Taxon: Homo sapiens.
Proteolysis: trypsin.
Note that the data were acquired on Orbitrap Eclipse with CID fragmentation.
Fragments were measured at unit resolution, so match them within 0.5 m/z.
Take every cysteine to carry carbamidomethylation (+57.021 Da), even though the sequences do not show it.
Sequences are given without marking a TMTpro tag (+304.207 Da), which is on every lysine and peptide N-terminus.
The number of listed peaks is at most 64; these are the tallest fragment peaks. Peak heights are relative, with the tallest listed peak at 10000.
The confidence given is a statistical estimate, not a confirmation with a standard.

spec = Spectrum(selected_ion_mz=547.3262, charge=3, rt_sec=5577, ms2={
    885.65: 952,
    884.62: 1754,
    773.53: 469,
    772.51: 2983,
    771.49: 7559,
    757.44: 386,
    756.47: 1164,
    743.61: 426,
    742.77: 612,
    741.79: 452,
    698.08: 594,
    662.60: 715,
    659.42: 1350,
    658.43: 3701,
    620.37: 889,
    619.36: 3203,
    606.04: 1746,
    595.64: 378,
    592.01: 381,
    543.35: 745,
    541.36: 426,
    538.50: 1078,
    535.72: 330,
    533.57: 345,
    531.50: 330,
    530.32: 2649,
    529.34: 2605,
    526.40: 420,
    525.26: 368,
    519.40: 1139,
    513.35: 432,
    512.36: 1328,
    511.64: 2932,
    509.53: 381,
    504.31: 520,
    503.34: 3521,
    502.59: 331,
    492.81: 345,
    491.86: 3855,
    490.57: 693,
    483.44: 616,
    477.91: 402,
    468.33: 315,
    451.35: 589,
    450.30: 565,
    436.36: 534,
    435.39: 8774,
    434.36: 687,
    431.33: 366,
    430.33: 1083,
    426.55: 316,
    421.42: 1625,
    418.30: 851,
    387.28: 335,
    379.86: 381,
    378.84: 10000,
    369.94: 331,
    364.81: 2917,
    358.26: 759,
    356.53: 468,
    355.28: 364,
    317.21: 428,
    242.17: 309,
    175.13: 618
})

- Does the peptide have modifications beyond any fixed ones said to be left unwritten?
  Negative.

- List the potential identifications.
  WQHLLDLIAAR [high]

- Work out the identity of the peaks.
  175.13 is y1 | 317.21 is y3 | 378.84 is b3^2 | 430.33 is y4 | 431.33 is y4 13C | 435.39 is b4^2 | 491.86 is b5^2 | 511.64 is y9^2 | 526.40 is y5-NH3 | 543.35 is y5 | 606.04 is b7^2 | 619.36 is b2 | 620.37 is b2 13C | 658.43 is y6 | 659.42 is y6 13C | 662.60 is b8^2 | 698.08 is b9^2 | 756.47 is b3 | 757.44 is b3 13C | 771.49 is y7 | 772.51 is y7 13C | 884.62 is y8 | 885.65 is y8 13C

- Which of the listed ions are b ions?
  b2, b3, b4, b5, b7, b8 and b9.

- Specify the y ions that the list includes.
  y1, y3, y4, y5, y6, y7, y8 and y9.

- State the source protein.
  Nesprin-1 (SYNE1, Q8NF91), residues 7866 to 7876.